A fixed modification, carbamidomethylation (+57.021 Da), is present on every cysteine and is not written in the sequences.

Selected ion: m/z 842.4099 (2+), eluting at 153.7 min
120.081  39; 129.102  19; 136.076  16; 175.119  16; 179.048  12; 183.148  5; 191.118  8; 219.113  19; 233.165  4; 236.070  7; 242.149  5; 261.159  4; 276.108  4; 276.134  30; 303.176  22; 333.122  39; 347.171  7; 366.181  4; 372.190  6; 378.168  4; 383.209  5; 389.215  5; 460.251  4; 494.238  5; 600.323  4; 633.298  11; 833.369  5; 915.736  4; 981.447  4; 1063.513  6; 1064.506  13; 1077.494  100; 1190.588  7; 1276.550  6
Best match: FAFQLPFAEGASDGAR
Est. probability: 0.99
Chemical formula: C77H110N20O23; Theoretical neutral mass: 1682.8053 Da; Matched intensity: 64%; Cleavages seen: 8 of 15; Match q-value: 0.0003; Protein: Protein phosphatase 1 regulatory subunit 3F (Ppp1r3f, Q9JIG4); Residues: 242-257; Measured neutral mass: 1682.805 Da
Ions assigned:
120.081  39 = Imm-F; 129.102  19 = none; 136.076  16 = none; 175.119  16 = y1+; 179.048  12 = none; 183.148  5 = none; 191.118  8 = a2+; 219.113  19 = b2+; 233.165  4 = none; 236.070  7 = none; 242.149  5 = int(QL); 261.159  4 = none; 276.108  4 = none; 276.134  30 = int(FQ); 303.176  22 = y3+; 333.122  39 = none; 347.171  7 = int(AFQ); 366.181  4 = b3+; 372.190  6 = none; 378.168  4 = none; 383.209  5 = none; 389.215  5 = int(FQL); 460.251  4 = int(AFQL); 494.238  5 = b4+; 600.323  4 = none; 633.298  11 = y7+; 833.369  5 = y9+; 915.736  4 = none; 981.447  4 = none; 1063.513  6 = none; 1064.506  13 = none; 1077.494  100 = y11+; 1190.588  7 = y12+; 1276.550  6 = none

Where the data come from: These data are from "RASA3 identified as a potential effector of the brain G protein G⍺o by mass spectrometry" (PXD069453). Organism(s): Mus musculus. The study asks whether activated Gαo directly binds effector proteins in the brain. Gαo complexes were immunopurified from mouse brain lysates pretreated with GDP or GTPγS, with control IgG immunoprecipitations as negative controls, in triplicate, and analysed by LC-MS/MS to find proteins enriched with active Gαo. Conditions of this sample: material: whole brain lysate immunoprecipitate; treatment: anti-Gαo IP, GDP; dose: 100 µM nucleotide; extract: gel plug in-gel tryptic digest. Digestion was done with trypsin. The instrument was Q Exactive Plus.